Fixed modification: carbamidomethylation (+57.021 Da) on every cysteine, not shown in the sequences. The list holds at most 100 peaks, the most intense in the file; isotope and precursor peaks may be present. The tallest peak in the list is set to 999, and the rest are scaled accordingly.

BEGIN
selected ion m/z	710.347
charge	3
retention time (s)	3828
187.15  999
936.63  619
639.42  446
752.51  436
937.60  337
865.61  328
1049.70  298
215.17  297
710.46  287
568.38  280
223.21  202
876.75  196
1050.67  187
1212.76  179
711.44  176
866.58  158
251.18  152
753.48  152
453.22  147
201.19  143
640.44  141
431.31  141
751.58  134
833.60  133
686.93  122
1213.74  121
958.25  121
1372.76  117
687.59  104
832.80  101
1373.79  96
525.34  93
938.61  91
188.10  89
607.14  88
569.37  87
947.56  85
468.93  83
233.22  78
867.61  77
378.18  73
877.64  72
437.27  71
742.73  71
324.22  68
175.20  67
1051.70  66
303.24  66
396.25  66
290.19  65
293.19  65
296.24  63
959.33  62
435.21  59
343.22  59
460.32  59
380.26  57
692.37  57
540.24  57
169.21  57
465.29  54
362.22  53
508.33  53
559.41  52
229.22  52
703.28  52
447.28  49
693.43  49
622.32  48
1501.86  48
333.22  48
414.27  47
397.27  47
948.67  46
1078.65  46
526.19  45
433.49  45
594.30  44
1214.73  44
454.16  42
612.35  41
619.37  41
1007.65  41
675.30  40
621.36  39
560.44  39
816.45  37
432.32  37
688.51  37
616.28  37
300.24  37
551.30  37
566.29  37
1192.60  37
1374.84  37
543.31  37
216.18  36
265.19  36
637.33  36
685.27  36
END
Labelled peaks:
a2	187.15
y8	936.63
y5	639.42
y6	752.51
y8 isotope	937.60
y7	865.61
y9	1049.70
b2	215.17
y4	568.38
y14++	876.75
y9 isotope	1050.67
y10	1212.76
y7 isotope	866.58
y6 isotope	753.48
y5 isotope	640.44
y3	431.31
y12++	751.58
y11++	686.93
y10 isotope	1213.74
y15++	958.25
y11	1372.76
y13++	832.80
y11 isotope	1373.79
y9++	525.34
y10++	607.14
y4 isotope	569.37
y8++	468.93
b3	378.18
a4	437.27
y1	175.20
y2	303.24
b4	465.29
b4-H2O	447.28
y12	1501.86
y3-NH3	414.27
y16++	1007.65
y5-H2O	621.36
y3 isotope	432.32
y4-NH3	551.30
Proposed peptide: DVYSYECYIALLAHQQR, confident
Elemental formula: C95H141N25O29S; Matched intensity: 63%; Backbone bonds with an ion: 16 of 16; Protein's organism: Trypanosoma brucei; Neutral mass: 2128.019 Da

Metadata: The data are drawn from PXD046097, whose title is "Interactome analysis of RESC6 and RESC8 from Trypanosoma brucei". Organism of origin: Trypanosoma brucei. Biotin labelling (100 µM, 20 min), mitochondrial isolation, streptavidin bead pulldown, SDS-aided on-bead precipitation and trypsin digestion; nano-LC on a 65 cm CSH C18 column, Orbitrap Fusion Lumos, DDA with HCD and ion trap MS2. Sample conditions: strain: procyclic form 29-13; material: mitochondrial extract; extract: streptavidin pulldown of biotinylated proteins; genotype: RESC6-TurboID, RESC14 RNAi. For digestion, trypsin was used. Mass spectrometer Orbitrap Fusion Lumos, fragmentation HCD. Fragments were measured at unit resolution, so match them within 0.5 m/z.